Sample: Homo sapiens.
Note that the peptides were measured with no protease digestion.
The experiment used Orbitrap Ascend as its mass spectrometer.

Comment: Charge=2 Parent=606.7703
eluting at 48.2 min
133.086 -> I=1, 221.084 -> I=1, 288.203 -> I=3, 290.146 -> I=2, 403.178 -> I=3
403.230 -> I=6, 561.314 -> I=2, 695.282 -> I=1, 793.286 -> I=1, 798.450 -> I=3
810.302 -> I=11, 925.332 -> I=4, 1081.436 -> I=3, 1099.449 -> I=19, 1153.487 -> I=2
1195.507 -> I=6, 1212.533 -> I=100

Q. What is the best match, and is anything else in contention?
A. RMDYEDDRL [99%]

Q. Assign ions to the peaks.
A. {"288.203": "y2", "403.230": "y3", "403.178": "b3", "695.282": "b5", "810.302": "b6", "925.332": "b7", "1081.436": "b8", "793.286": "b6-NH3", "1212.533": "precursor"}

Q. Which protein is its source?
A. Matrin-3 (MATR3, P43243), residues 216 to 224.

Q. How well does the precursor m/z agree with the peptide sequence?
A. Theoretical m/z = 606.7693, thus error = +1.6 ppm.

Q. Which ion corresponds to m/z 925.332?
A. At m/z 925.332 the ion is b7, which denotes the first 7 residues (RMDYEDD), charge 1+.